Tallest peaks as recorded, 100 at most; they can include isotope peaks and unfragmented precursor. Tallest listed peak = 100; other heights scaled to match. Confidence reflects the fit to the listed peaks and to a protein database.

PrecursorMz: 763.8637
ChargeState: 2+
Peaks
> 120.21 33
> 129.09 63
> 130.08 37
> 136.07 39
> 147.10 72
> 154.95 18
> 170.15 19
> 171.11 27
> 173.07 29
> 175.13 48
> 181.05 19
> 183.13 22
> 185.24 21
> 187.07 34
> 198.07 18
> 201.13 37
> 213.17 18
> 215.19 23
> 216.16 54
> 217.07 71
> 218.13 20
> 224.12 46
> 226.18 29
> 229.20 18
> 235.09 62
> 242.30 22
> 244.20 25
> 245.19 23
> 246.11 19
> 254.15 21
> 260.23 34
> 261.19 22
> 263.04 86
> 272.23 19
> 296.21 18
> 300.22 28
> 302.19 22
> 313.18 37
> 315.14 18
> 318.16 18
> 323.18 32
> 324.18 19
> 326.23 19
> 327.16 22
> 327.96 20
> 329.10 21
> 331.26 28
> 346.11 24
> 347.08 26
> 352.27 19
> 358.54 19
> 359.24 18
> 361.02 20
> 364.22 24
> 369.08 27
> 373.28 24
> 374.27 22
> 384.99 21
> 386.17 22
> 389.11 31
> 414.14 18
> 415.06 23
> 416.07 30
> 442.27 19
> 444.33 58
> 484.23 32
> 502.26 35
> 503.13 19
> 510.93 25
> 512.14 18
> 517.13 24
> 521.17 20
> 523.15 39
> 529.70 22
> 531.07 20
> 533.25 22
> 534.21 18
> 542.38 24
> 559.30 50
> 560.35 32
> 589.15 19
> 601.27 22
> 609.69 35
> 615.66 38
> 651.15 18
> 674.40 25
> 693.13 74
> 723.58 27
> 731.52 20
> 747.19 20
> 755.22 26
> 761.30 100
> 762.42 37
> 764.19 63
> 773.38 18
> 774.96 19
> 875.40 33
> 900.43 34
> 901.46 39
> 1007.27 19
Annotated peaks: no ion series assigned
Potential peptides: no confident match
Neutral mass: 1525.713 Da

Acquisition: Biological source: Mus musculus. Which instrument? Orbitrap Fusion Lumos. Fragment m/z values are accurate only to about 0.5.